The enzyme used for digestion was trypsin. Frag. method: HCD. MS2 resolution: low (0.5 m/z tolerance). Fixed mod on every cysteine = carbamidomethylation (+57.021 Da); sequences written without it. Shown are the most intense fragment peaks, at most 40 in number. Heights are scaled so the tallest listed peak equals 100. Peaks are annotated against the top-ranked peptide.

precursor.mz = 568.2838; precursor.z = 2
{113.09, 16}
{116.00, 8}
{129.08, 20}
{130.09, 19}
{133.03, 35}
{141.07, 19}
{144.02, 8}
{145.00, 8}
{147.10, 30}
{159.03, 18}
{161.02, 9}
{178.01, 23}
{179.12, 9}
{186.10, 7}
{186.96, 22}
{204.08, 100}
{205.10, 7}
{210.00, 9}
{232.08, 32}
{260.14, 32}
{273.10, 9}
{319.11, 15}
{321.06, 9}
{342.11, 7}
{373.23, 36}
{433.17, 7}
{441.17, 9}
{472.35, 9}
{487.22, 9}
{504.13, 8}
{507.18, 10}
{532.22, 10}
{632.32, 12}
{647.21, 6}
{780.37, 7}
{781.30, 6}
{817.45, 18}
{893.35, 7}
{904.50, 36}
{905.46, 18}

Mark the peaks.
- 147.10: y1
- 260.14: y2
- 373.23: y3
- 472.35: y4
- 632.32: y5
- 817.45: y7
- 904.50: y8
- 232.08: b2
- 319.11: b3
- 504.13: b5
- 129.08: y1-H2O
- 487.22: b5-NH3
- 647.21: b6-NH3
- 133.03: a1
- 204.08: a2
- 905.46: y8 iso1

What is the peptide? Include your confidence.
* CASGQCVLIK 0.99

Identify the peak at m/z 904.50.
m/z: 904.50 | Ion: y8 | Description: the last 8 residues (SGQCVLIK), charge 1+